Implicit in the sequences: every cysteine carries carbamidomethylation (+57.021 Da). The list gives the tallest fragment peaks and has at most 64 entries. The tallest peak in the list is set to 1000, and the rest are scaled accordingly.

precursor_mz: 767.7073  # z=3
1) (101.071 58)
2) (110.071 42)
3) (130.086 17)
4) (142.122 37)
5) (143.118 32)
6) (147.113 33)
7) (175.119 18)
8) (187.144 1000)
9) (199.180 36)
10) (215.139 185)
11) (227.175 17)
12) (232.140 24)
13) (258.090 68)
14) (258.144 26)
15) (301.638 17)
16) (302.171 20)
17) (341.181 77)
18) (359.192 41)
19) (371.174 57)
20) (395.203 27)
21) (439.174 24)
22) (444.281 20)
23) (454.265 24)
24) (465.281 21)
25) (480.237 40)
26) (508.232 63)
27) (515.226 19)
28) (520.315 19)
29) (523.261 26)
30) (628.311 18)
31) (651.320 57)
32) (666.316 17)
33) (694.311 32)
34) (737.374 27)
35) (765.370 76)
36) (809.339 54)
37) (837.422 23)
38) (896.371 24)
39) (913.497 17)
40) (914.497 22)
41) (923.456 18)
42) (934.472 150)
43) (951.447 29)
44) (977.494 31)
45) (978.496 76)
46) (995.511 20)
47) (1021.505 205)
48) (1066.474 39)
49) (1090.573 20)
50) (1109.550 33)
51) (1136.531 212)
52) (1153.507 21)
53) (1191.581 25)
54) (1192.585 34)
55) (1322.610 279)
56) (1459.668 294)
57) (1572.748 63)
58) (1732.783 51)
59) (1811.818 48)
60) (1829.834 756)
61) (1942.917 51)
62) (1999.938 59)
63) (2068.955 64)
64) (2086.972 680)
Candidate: TISGLPCLHWDSPSVQQYGR
Certainty: 0.99
Modified residues: only the fixed ones | Molecular formula: C101H153N29O31S | Matched intensity: 85% | Protein: Prothrombin (f2.S, Q6DFJ5) | Position in protein: 222-241 | Observed mass: 2300.100 Da
Explained peaks: 101.07 [imm(Q)]; 110.07 [imm(H)]; 175.12 [y1]; 187.14 [a2]; 215.14 [b2]; 232.14 [y2]; 258.09 [internal-PC]; 258.14 [internal-ISG]; 302.17 [b3]; 341.18 [b4-H2O]; 359.19 [b4]; 371.17 [internal-LPC]; 395.20 [y3]; 439.17 [internal-HWD]; 454.27 [b5-H2O]; 508.23 [internal-PCLH]; 523.26 [y4]; 651.32 [y5]; 694.31 [internal-PCLHW]; 809.34 [internal-PCLHWD]; 837.42 [y7]; 934.47 [y8]; 1021.51 [y9]; 1136.53 [y10]; 1322.61 [y11]; 1459.67 [y12]; 1572.75 [y13]; 1732.78 [y14]; 1811.82 [y15-H2O]; 1829.83 [y15]; 1942.92 [y16]; 1999.94 [y17]; 2068.96 [y18-H2O]; 2086.97 [y18]

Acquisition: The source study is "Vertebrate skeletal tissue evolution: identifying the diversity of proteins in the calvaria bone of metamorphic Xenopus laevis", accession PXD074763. Sample organism: Xenopus laevis. Experimental condition: material: calvaria bone (frontoparietal); time: stage NF60 (metamorphic tadpole). Proteolysis was carried out with trypsin. These spectra were measured on Q Exactive HF-X. Note that fragments of known charge are reported as if singly charged.